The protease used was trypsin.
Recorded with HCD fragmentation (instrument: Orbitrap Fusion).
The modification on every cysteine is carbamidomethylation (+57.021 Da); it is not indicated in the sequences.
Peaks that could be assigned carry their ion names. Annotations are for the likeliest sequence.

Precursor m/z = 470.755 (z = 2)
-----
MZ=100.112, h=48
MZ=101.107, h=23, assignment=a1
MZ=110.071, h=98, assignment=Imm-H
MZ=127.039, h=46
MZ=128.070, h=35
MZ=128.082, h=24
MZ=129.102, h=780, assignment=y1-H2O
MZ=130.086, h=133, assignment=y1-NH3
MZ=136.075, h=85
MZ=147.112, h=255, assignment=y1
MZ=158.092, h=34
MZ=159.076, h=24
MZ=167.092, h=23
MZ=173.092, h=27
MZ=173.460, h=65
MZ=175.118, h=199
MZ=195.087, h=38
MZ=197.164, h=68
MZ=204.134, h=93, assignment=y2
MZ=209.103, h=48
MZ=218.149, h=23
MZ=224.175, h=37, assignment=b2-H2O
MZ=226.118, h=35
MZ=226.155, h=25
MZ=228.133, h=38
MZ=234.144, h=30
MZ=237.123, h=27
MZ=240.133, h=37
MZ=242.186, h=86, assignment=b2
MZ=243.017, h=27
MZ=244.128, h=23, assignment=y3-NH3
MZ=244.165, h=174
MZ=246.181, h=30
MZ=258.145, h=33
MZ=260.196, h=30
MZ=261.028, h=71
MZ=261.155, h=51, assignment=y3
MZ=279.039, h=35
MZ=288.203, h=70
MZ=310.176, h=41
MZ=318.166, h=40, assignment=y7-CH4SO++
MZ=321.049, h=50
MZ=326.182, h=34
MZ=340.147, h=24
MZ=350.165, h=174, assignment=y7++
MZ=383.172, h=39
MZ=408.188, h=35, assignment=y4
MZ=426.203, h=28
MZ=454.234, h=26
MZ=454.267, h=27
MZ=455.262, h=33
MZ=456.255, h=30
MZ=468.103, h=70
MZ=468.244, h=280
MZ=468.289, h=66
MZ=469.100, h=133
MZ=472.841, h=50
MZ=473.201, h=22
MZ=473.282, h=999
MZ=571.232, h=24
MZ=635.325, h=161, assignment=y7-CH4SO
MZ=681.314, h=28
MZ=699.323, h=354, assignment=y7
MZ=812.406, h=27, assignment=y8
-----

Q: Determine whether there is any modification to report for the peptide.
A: Reportable modification: yes; oxidation on M6.

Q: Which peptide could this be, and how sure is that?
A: KLPGHM(+15.99)GGK, 99%

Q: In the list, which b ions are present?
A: b2.

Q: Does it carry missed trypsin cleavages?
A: The enzyme failed to cut after K1, giving a count of 1.